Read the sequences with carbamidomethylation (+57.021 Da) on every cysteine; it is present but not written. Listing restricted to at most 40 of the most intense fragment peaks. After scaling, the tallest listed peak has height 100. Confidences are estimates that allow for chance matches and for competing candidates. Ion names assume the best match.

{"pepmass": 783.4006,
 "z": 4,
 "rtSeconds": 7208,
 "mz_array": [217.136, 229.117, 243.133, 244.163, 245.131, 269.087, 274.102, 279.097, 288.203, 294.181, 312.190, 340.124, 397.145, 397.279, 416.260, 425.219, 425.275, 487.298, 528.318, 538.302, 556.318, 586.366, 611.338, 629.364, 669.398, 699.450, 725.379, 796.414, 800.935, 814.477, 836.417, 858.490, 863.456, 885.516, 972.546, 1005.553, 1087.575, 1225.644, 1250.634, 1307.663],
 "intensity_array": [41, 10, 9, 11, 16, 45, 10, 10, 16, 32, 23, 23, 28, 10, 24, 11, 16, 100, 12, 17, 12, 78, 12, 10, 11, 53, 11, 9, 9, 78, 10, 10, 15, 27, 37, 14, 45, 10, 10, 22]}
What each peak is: y8 = 863.456, y5 = 528.318, y2 = 244.163, y6 = 629.364, b2 = 243.133
Interpretation: LEALKTPGTWNHITEQIGMFSFTGLNPK
Probability: 60%
Likely also present: MLPTIIADNAGYDSADLVAQLR (3+), giving b2 = 245.131, y2 = 288.203, y3 = 416.260, y4 = 487.298, b5 = 556.318, y5 = 586.366, b6 = 669.398, y6 = 699.450, y7 = 814.477, y8 = 885.516, y9 = 972.546, y10 = 1087.575, y11 = 1250.634, y12 = 1307.663

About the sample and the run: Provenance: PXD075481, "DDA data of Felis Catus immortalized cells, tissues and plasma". Derived from Felis catus. The protein sample was treated with trypsin for digestion. These are HCD spectra acquired on Q Exactive HF.